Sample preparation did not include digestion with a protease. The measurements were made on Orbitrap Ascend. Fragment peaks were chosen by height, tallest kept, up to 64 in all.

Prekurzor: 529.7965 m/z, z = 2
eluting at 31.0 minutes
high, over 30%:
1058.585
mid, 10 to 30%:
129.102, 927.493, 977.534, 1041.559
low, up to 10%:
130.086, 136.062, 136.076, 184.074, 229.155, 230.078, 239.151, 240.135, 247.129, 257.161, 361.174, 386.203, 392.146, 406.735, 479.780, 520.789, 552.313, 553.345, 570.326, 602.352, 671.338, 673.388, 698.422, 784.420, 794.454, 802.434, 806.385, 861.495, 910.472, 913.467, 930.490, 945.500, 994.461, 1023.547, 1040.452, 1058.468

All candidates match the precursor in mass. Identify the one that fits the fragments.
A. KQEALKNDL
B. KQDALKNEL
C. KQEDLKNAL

Chosen: A (KQEALKNDL). Ion types: b and y; matched: 12 for A, 4 for B and 6 for C.

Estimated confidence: 99%
Ion assignments: 239.151 -> b2-H2O, 240.135 -> b2-NH3, 247.129 -> y2, 257.161 -> b2, 361.174 -> y3, 386.203 -> b3, 406.735 -> b7++, 520.789 -> precursor-H2O++, 552.313 -> b5-H2O, 570.326 -> b5, 602.352 -> y5, 673.388 -> y6, 698.422 -> b6, 784.420 -> y7-H2O, 794.454 -> b7-H2O, 802.434 -> y7, 910.472 -> b8-NH3, 913.467 -> y8-NH3, 927.493 -> b8, 930.490 -> y8, 1058.585 -> precursor